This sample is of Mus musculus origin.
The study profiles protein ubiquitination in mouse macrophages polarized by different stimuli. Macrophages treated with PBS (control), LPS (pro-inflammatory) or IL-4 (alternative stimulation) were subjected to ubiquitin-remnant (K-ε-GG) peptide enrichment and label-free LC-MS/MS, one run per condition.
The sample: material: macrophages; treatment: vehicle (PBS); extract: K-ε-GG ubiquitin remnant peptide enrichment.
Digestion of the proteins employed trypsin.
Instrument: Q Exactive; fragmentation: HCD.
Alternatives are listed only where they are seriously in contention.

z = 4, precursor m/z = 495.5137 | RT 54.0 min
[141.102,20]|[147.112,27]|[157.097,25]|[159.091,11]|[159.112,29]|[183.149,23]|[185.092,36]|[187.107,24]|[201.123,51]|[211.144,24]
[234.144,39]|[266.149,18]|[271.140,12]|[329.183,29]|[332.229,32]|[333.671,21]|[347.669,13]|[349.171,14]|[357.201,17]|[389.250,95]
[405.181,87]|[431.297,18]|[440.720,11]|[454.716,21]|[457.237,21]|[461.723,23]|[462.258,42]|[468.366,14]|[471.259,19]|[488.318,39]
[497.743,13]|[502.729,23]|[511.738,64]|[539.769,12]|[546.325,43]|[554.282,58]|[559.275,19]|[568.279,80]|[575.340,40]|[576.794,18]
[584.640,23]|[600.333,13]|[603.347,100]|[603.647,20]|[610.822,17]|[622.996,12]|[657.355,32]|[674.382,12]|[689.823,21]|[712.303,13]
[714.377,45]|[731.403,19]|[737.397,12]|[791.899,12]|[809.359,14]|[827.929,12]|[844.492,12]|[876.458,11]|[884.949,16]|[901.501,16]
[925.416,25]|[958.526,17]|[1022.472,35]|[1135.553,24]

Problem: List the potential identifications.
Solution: IPSVSWHDVGGLQDVK(gg)K, secure, 99%

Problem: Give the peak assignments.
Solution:
mz,ion
603.347,y4+
389.250,y2+
568.279,b11++
714.377,y5-NH3+
488.318,y3+
147.112,y1+
211.144,b2+
1135.553,b11+
461.723,b8++
183.149,a2+
457.237,internal-DVK(gg)
471.259,y8-NH3++
731.403,y5+
559.275,b11-H2O++
958.526,y8+
357.201,y5-H2O++
884.949,y15++
901.501,y7+
791.899,y13++
539.769,b10++
844.492,y6+
159.091,immonium W

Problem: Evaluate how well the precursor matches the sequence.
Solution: The expected m/z is 495.5141, making the error -0.8 ppm.

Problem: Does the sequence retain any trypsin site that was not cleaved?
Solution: No.